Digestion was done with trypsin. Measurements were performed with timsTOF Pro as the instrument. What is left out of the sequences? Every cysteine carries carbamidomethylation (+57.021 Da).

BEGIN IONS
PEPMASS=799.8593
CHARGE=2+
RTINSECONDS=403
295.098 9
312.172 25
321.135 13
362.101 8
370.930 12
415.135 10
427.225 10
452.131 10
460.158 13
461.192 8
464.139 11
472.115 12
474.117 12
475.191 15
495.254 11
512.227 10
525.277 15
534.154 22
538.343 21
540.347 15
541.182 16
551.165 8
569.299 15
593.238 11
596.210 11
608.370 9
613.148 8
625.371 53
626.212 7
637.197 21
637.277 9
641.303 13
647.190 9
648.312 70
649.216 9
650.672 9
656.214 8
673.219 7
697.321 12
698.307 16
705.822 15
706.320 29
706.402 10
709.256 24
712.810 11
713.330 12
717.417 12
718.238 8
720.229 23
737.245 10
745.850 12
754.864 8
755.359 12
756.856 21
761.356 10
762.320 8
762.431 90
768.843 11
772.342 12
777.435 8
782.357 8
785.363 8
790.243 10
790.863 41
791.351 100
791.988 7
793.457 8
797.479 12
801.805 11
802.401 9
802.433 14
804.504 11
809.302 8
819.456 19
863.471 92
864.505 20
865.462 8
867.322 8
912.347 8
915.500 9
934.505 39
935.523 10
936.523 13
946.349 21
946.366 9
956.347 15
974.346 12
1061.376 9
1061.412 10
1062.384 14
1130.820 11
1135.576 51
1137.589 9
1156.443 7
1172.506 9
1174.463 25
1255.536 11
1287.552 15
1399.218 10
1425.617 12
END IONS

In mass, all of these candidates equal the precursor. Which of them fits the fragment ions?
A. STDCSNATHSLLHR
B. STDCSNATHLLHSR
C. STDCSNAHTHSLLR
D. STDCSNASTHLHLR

Candidate A: STDCSNATHSLLHR. Tally of matched b and y ions: 15 for A, 10 for B, 9 for C and 10 for D.

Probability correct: 0.99
What each peak is: 312.17 y2 +HR | 538.34 y4 +LL | 625.37 y5 +S | 762.43 y6 +H | 863.47 y7 +T | 934.51 y8 +A | 1135.58 y10 +SN | 648.31 y11²⁺ +C | 705.82 y12²⁺ +D | 464.14 b4 | 551.17 b5 +S | 974.35 b9 | 1061.41 b10 +S | 1174.46 b11 +L | 1287.55 b12 +L | 712.81 b13²⁺ +H | 697.32 y12-NH3²⁺ | 647.19 b6-H2O | 718.24 b7-H2O | 956.35 b9-H2O | 1156.44 b11-H2O | 790.86 precursor-H2O²⁺ | 791.35 precursor-NH3²⁺